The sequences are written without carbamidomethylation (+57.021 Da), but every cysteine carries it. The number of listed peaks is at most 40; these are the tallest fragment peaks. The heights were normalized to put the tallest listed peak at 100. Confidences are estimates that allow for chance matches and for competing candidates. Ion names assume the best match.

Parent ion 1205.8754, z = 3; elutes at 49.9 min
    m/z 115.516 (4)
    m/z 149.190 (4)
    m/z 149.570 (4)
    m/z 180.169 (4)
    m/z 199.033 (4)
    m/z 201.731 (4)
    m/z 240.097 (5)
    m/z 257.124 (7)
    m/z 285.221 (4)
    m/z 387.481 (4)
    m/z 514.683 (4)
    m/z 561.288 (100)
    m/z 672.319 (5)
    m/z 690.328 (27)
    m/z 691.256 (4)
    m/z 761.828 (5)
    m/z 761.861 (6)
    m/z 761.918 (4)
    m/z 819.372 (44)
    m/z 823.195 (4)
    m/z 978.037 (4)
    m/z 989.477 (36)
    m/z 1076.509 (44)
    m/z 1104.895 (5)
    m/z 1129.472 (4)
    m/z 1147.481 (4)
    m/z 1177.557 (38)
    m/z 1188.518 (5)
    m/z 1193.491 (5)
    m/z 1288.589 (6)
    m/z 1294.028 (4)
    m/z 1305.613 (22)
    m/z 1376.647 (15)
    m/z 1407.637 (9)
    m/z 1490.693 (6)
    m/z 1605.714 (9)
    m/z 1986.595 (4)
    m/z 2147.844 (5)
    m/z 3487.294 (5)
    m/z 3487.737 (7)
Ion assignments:
561.288 → y5
690.328 → y6 +E
819.372 → y7 +E
989.477 → y9 +GI
1076.509 → y10 +S
1177.557 → y11 +T
1305.613 → y12 +Q
1376.647 → y13 +A
1490.693 → y14 +N
1605.714 → y15 +D
672.319 → y6-H2O
1288.589 → y12-NH3
Proposed sequence: ETLKEDSEFTKVEMDN(deam)LDNAQTSGIEEPSETK (55%) / ETLKEDSEFTKVEMDNLDNAQTSGIEEPSETK isolated at M+1 (30%)
Observed mass: 3614.604 Da

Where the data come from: Sample species: Homo sapiens. Conditions of this sample: strain: U2OS; material: cells; extract: SUMO-modified peptides enriched; method: Q Exactive HF, fractionated; fraction: fraction 2. Note that fragmentation was by HCD.